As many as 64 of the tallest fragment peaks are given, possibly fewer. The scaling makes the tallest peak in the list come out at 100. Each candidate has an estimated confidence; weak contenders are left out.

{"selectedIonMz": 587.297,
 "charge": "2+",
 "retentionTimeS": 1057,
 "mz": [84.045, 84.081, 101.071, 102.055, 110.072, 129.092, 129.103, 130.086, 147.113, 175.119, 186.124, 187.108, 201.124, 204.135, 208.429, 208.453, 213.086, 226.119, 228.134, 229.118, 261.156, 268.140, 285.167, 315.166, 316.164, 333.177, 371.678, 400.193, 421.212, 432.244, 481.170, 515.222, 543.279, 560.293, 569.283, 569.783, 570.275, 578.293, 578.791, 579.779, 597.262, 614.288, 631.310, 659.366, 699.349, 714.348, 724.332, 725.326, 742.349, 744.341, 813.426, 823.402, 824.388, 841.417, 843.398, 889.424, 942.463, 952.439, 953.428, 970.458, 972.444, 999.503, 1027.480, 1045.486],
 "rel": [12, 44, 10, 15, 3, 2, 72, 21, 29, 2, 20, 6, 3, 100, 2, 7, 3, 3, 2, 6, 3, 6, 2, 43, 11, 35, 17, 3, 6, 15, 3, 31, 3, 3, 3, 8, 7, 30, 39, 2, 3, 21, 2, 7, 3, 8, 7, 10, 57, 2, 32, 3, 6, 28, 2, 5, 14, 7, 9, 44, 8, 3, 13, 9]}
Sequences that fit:
- QRDDVQVEGK, secure
Modifications: none; Monoisotopic mass: 1172.5786 Da; Cleavages seen: 8 of 9; Observed mass: 1172.579 Da; Order not shown by the fragments: Q1-R2
Fragment annotation:
- imm(E-H2O), 84.045
- imm(K-NH3), 84.081
- a1, 101.071
- imm(E), 102.055
- y1-H2O, 129.103
- y1-NH3, 130.086
- y1, 147.113
- y2-H2O, 186.124
- y2-NH3, 187.108
- VE-CO internal, 201.124
- y2, 204.135
- VQ internal, 228.134
- VE internal, 229.118
- b2-NH3, 268.140
- b2, 285.167
- y3-H2O, 315.166
- y3, 333.177
- b6^2, 371.678
- b3, 400.193
- b7^2, 421.212
- y4, 432.244
- b4, 515.222
- y5-NH3, 543.279
- prec-H2O^2, 578.293
- prec-H2O^2+i, 578.791
- b5-NH3, 597.262
- b5, 614.288
- y6, 659.366
- a6, 714.348
- b6-H2O, 724.332
- b6-NH3, 725.326
- b6, 742.349
- a7, 813.426
- b7-H2O, 823.402
- b7-NH3, 824.388
- b7, 841.417
- y8, 889.424
- a8, 942.463
- b8-NH3, 953.428
- b8, 970.458
- b9, 1027.480

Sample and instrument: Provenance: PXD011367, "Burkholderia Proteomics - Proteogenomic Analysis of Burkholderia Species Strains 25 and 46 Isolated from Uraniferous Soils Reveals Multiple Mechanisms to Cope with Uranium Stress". The analysed material came from Burkholderia sp. H5.7(2011). The sample: strain: SRS-46; genome: SAMN08567954; material: cells; treatment: untreated (no uranium); dose: 0 µM uranium; time: 1 day; medium: 4 M medium with 0.04% yeast extract. Digested with trypsin. These spectra were measured on Q Exactive.